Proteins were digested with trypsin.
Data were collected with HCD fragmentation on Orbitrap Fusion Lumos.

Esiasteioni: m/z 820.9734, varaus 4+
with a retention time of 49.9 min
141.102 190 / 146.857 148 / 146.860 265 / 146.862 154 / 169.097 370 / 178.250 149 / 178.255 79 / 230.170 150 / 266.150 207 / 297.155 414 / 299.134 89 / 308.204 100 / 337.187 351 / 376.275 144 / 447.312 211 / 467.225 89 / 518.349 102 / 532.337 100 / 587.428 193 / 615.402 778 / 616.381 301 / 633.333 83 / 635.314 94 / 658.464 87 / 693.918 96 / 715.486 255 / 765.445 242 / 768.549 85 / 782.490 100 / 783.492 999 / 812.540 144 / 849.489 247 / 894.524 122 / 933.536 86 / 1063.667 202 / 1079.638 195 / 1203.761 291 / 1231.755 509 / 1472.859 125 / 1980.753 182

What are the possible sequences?
[+229.1629]-K[+229.1629]AGPPPGPAPGSGPAPAPAPAPAQPAPAAK[+229.1629]
Confidence: very strong, 99%
Runners-up: none

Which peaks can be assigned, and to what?
783.49 = y6, 615.40 = y4, 1231.76 = b9, 297.16 = internal PAQ, 169.10 = internal PA, 337.19 = internal PAPA, 616.38 = b9++, 1203.76 = a9, 715.49 = b3, 849.49 = b15++, 765.45 = b13++, 447.31 = y2, 266.15 = internal PAP, 1063.67 = b7, 1079.64 = y9, 587.43 = b1, 141.10 = internal PA-CO, 230.17 = tag ion, 812.54 = b4, 376.28 = y1, 1472.86 = b12, 894.52 = y7-NH3, 518.35 = y3, 532.34 = b7++, 308.20 = y4++, 467.23 = internal PAPGSG, 299.13 = internal PGSG, 658.46 = b2, 933.54 = b17++

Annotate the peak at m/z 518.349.
The peak at m/z 518.349 is assigned to y3, which represents the last 3 residues (AAK), charge 1+.

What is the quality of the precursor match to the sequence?
Expected m/z 820.9748; deviation -1.7 ppm.

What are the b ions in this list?
b1, b2, b3, b4, b7, b9, b12, b13, b15 and b17.

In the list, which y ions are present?
y1, y2, y3, y4, y6 and y9.